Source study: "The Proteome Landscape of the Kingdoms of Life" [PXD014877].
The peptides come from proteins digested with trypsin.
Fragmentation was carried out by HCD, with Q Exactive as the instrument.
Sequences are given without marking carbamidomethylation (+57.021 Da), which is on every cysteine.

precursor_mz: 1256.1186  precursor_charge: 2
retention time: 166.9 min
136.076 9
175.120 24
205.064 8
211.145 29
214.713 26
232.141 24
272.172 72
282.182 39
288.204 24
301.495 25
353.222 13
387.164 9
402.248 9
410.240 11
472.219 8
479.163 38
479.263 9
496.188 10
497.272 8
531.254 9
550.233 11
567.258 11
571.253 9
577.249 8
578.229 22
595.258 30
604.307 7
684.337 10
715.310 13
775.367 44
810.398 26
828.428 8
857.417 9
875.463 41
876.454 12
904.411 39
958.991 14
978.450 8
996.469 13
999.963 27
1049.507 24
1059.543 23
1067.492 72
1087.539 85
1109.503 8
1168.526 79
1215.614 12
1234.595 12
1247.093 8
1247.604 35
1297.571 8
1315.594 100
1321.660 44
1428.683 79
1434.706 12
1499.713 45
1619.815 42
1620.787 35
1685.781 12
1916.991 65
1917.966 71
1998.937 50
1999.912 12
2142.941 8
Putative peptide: QYGM(ox)VPSIGQISFPDGESTVGIGR (confidence 0.90)
Chemical formula: C109H171N29O37S
Theoretical neutral mass: 2510.2111 Da
Matched intensity: 34%
Bonds covered: 11 of 23
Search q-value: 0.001
Peak assignments:
136.076 9 [imm. Y]
175.120 24 [y1+]
205.064 8 [unassigned]
211.145 29 [unassigned]
214.713 26 [unassigned]
232.141 24 [y2+]
272.172 72 [unassigned]
282.182 39 [unassigned]
288.204 24 [unassigned]
301.495 25 [unassigned]
353.222 13 [unassigned]
387.164 9 [unassigned]
402.248 9 [y4+]
410.240 11 [unassigned]
472.219 8 [unassigned]
479.163 38 [b4-NH3+]
479.263 9 [unassigned]
496.188 10 [b4+]
497.272 8 [unassigned]
531.254 9 [unassigned]
550.233 11 [unassigned]
567.258 11 [a5+]
571.253 9 [unassigned]
577.249 8 [b5-H2O+]
578.229 22 [b5-NH3+]
595.258 30 [b5+]
604.307 7 [unassigned]
684.337 10 [unassigned]
715.310 13 [unassigned]
775.367 44 [unassigned]
810.398 26 [y16++]
828.428 8 [b8-CH4SO+]
857.417 9 [unassigned]
875.463 41 [y9+]
876.454 12 [unassigned]
904.411 39 [unassigned]
958.991 14 [y19++]
978.450 8 [unassigned]
996.469 13 [unassigned]
999.963 27 [unassigned]
1049.507 24 [unassigned]
1059.543 23 [unassigned]
1067.492 72 [unassigned]
1087.539 85 [y11+]
1109.503 8 [unassigned]
1168.526 79 [unassigned]
1215.614 12 [unassigned]
1234.595 12 [y12+]
1247.093 8 [parent-H2O++]
1247.604 35 [parent-NH3++]
1297.571 8 [unassigned]
1315.594 100 [unassigned]
1321.660 44 [y13+]
1428.683 79 [unassigned]
1434.706 12 [y14+]
1499.713 45 [unassigned]
1619.815 42 [y16+]
1620.787 35 [unassigned]
1685.781 12 [unassigned]
1916.991 65 [y19+]
1917.966 71 [unassigned]
1998.937 50 [unassigned]
1999.912 12 [unassigned]
2142.941 8 [unassigned]